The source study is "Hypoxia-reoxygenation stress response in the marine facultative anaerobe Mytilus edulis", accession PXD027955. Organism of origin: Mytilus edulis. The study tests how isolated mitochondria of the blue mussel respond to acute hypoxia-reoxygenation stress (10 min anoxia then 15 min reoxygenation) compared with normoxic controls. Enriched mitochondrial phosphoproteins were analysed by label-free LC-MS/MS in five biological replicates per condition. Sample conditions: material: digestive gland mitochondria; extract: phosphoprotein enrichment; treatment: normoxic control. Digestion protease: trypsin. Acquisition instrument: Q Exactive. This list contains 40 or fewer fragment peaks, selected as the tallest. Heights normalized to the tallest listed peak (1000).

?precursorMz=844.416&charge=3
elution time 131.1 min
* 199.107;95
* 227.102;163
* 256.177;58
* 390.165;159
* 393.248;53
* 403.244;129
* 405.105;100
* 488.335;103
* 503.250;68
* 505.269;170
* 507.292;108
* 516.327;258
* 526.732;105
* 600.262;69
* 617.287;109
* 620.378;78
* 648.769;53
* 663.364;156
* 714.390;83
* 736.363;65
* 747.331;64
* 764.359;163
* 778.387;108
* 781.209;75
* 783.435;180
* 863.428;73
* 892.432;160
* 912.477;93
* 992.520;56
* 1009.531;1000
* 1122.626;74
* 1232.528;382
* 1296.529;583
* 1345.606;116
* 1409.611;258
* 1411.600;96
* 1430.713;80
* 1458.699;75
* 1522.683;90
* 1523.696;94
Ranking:
- RVFIM(+15.99)DNC(+57.02)EDLIPEYLNFVK: 99%
Calculated monoisotopic mass: 2530.2236 Da | Intensity explained: 90% | Bond coverage: 15 of 19 | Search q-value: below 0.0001 | From protein: HSP90A (MEDL_57432, A0A8S3UNI6) | Observed mass: 2530.226 Da
Annotation:
393.248: y3
507.292: y4
620.378: y5
783.435: y6
912.477: y7
1009.531: y8
505.269: y8²⁺
1122.626: y9
256.177: b2
403.244: b3
516.327: b4
663.364: b5
778.387: b6
892.432: b7
526.732: b8²⁺
1296.529: b10
648.769: b10²⁺
1409.611: b11
1522.683: b12
714.390: b6-CH4SO
1232.528: b10-CH4SO
1345.606: b11-CH4SO
1458.699: b12-CH4SO
488.335: a4
199.107: internal PE-CO
227.102: internal PE
390.165: internal PEY
405.105: internal C(+57.02)ED
503.250: internal IPEY
617.287: internal PEYLN
764.359: internal PEYLNF
1523.696: b12 13C